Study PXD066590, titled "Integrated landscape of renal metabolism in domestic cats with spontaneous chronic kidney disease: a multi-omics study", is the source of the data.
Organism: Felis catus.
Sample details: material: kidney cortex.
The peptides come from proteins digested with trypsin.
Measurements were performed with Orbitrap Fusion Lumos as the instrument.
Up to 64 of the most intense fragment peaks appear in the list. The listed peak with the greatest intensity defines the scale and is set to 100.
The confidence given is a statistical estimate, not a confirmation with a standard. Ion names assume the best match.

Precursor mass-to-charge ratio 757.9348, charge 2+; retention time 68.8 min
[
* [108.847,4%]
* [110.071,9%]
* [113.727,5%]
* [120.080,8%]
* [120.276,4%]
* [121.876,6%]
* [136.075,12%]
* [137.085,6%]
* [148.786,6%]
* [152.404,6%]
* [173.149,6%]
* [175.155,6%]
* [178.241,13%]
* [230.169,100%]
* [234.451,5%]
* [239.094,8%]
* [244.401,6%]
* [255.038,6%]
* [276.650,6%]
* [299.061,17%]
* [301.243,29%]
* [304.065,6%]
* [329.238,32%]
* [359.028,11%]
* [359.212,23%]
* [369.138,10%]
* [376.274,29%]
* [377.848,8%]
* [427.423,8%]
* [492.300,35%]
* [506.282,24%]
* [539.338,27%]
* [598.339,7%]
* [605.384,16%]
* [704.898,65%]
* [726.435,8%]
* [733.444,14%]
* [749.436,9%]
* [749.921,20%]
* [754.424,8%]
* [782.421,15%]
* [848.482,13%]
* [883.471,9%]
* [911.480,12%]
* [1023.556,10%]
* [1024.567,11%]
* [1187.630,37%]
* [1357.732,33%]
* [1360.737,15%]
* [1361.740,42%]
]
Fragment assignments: 376.27: y1+ +K[TMT6plex], 539.34: y2+ +Y, 782.42: y4+ +NE, 1023.56: y6+ +LQ, 329.24: b1+ +[TMT6plex]-V, 492.30: b2+ +Y, 605.38: b3+ +L, 733.44: b4+ +Q, 301.24: a1+, 136.08: imm. Y, 230.17: whole tag, 1024.57: y6+ M+1
Possible peptides:
  [TMT6plex]-VYLQNEYK[TMT6plex] (0.99)
Chemical formula: C65[13C]8H113N13[15N]2O19 | Calculated monoisotopic mass: 1513.8546 Da | Error: +0.3 ppm | Bonds covered: 6 of 7 | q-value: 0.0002